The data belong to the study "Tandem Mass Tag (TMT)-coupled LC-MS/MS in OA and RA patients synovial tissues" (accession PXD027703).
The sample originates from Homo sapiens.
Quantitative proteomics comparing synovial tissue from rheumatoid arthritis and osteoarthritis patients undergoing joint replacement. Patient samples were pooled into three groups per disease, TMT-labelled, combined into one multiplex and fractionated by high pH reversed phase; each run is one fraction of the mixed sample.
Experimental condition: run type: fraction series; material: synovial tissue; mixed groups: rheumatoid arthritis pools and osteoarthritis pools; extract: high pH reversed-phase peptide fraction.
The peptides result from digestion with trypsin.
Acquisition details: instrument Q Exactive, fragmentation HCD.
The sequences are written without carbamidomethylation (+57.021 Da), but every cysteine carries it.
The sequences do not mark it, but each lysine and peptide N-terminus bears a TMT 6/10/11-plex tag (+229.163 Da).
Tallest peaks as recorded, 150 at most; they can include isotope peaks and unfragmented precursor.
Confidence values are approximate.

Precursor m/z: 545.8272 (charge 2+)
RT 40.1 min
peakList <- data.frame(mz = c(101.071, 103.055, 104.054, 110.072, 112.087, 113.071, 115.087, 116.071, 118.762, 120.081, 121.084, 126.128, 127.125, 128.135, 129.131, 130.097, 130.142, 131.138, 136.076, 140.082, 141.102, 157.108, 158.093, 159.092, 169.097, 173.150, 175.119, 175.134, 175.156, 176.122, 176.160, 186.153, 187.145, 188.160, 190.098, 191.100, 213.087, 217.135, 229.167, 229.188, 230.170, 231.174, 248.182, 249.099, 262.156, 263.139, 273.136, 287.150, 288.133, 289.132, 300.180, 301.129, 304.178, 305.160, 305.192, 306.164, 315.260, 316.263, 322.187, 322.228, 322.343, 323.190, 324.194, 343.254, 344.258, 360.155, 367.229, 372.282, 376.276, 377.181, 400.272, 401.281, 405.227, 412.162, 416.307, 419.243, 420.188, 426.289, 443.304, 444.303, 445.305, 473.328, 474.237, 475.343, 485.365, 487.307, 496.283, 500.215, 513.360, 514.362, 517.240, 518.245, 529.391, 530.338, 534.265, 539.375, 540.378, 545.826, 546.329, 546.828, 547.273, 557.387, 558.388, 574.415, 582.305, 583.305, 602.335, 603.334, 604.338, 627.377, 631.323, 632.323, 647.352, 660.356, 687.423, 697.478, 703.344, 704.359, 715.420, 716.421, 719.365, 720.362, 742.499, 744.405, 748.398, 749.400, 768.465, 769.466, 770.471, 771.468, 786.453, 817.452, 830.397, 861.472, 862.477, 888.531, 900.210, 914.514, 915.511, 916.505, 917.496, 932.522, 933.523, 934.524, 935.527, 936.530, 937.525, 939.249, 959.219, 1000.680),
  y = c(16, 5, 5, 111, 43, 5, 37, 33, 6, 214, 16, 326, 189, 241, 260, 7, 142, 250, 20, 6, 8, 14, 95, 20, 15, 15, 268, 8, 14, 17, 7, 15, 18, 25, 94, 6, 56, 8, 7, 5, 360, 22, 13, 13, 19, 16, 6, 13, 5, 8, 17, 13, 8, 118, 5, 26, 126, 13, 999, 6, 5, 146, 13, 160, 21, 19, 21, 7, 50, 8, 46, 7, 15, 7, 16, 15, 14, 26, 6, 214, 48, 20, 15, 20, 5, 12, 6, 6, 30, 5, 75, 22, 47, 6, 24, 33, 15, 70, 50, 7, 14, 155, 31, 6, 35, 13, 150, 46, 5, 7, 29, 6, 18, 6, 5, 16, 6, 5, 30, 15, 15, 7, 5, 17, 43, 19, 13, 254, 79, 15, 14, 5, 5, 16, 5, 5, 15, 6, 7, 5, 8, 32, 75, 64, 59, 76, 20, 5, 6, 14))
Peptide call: ITLPDFR (confident, 98%)
Modified residues: only the fixed ones | Explained intensity: 75% | Cleavages seen: 5 of 6 | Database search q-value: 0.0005 | Stretches of unproven order: P4-D5
Fragment matches: 112.087: immonium R-17, 120.081: immonium F, 121.084: immonium F isotope, 126.128: reporter, 127.125: reporter, 128.135: reporter, 129.131: reporter, 130.142: reporter, 131.138: reporter, 157.108: y1-18, 158.093: y1-17, 175.119: y1, 176.122: y1 isotope, 213.087: int(PD), 230.170: tag ion, 231.174: tag ion isotope, 304.178: y2-18, 305.160: y2-17, 306.164: y2-17 isotope, 315.260: a1, 316.263: a1 isotope, 322.187: y2, 323.190: y2 isotope, 324.194: y2 2nd isotope, 343.254: b1, 344.258: b1 isotope, 360.155: int(PDF), 416.307: a2, 420.188: y3-17, 426.289: b2-18, 444.303: b2, 445.305: b2 isotope, 517.240: y4-17, 518.245: y4-17 isotope, 529.391: a3, 534.265: y4, 539.375: b3-18, 540.378: b3-18 isotope, 545.826: precursor^2, 546.329: precursor^2 isotope, 546.828: precursor^2 2nd isotope, 557.387: b3, 558.388: b3 isotope, 647.352: y5, 748.398: y6, 749.400: y6 isotope, 769.466: b5, 770.471: b5 isotope, 771.468: b5 2nd isotope